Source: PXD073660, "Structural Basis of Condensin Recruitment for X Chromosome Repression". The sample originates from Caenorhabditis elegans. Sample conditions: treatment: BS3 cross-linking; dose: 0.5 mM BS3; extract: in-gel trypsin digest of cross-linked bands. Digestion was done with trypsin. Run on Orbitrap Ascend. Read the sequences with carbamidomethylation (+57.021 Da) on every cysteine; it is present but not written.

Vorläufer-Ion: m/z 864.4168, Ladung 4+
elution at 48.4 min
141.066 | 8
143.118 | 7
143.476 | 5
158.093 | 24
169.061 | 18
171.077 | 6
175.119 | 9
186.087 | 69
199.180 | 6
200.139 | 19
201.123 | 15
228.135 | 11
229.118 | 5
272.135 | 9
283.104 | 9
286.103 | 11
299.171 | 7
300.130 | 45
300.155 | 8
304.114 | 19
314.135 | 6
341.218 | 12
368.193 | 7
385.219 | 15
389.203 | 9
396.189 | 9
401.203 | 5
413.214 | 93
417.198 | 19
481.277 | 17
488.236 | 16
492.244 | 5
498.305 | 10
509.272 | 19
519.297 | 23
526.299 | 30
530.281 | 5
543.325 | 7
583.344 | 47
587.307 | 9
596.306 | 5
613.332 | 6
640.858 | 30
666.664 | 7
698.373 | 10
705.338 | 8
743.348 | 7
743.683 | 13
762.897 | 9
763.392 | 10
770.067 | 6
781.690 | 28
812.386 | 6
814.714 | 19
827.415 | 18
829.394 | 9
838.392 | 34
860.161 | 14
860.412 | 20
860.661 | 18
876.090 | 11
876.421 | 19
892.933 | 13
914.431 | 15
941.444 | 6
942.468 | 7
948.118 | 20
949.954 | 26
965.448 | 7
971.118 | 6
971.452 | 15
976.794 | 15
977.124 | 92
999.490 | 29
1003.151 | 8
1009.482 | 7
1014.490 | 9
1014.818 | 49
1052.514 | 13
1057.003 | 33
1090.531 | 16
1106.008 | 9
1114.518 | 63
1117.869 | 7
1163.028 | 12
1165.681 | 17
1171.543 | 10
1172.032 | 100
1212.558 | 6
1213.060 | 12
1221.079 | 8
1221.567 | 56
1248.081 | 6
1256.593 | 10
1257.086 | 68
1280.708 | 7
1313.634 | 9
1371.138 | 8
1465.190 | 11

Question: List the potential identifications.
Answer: NANLISTDIAVDN(+0.98)DVNMEEDDKPGPSRPATVR - very strong

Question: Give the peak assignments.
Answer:
y21²⁺ 1172.03
b4 413.21
y27³⁺ 977.12
b2 186.09
y23²⁺ 1257.09
y20²⁺ 1114.52
y22²⁺ 1221.57
y28³⁺ 1014.82
y11²⁺ 583.34
b3 300.13
y23³⁺ 838.39
y19²⁺ 1057.00
y12²⁺ 640.86
b5 526.30
y18²⁺ 999.49
y21³⁺ 781.69
y17²⁺ 949.95
a2 158.09
y10²⁺ 519.30
y26³⁺ 948.12
parent-NH3⁴⁺+i 860.41
y24³⁺+i 876.42
y22³⁺ 814.71
int. ISTD 417.20
int. STD 304.11
b5-NH3 509.27
int. NL-CO 200.14
parent-NH3⁴⁺+2i 860.66
y15²⁺ 827.42
b2-NH3 169.06
y11 1165.68
y30³⁺ 1090.53
y7-NH3²⁺ 385.22
y25³⁺ 914.43
b27³⁺ 971.45
int. IS 201.12
parent-NH3⁴⁺ 860.16
y16²⁺ 892.93
y20³⁺+i 743.68
y29³⁺ 1052.51
y22-NH3²⁺ 1213.06
y21-H2O²⁺ 1163.03
int. NLI 341.22
int. STD-H2O 286.10
int. NL 228.14
y27²⁺ 1465.19
y24³⁺ 876.09
y13²⁺ 698.37
a5 498.31
y14²⁺+i 763.39
y1 175.12
a3 272.14
y24²⁺ 1313.63
b3-NH3 283.10
y14²⁺ 762.90
y20-NH3²⁺ 1106.01
b4-NH3 396.19
int. DIA 300.16
y25²⁺ 1371.14
y12 1280.71
y18³⁺ 666.66
y5 543.33
y20³⁺ 743.35
int. ANL 299.17
y23-H2O²⁺ 1248.08
b8-NH3 812.39
b6 613.33
y22-H2O²⁺ 1212.56
y17-NH3²⁺ 941.44
int. TDIA 401.20
b6-NH3 596.31
int. DI 229.12